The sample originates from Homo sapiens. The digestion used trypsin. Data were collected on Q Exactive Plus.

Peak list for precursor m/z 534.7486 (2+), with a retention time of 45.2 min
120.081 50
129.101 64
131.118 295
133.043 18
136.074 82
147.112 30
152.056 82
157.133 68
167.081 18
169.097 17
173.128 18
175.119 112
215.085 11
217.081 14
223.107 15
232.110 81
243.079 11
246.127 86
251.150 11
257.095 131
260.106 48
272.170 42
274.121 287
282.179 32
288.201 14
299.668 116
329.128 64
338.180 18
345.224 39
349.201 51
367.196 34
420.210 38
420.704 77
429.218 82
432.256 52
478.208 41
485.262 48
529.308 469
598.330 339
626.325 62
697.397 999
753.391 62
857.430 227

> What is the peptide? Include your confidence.
LC(+57.02)VS(+79.97)PSGLR
Est. probability: 99%
Other contenders: n/a

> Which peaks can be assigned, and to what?
immonium C(cam) 133.043
y1 175.119
internal C(+57.02)V-CO 232.110
a2 246.127
internal C(+57.02)V 260.106
b2 274.121
y2 288.201
y6-H3PO4 2+ 299.668
y3 345.224
y7-H3PO4 2+ 349.201
y8-H3PO4 2+ 429.218
y4 432.256
y8 2+ 478.208
y5 529.308
y6-H3PO4 598.330
y7-H3PO4 697.397
y8-H3PO4 857.430

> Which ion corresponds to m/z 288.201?
The ion y2 gives the peak at m/z 288.201; it corresponds to the last 2 residues (LR), charge 1+.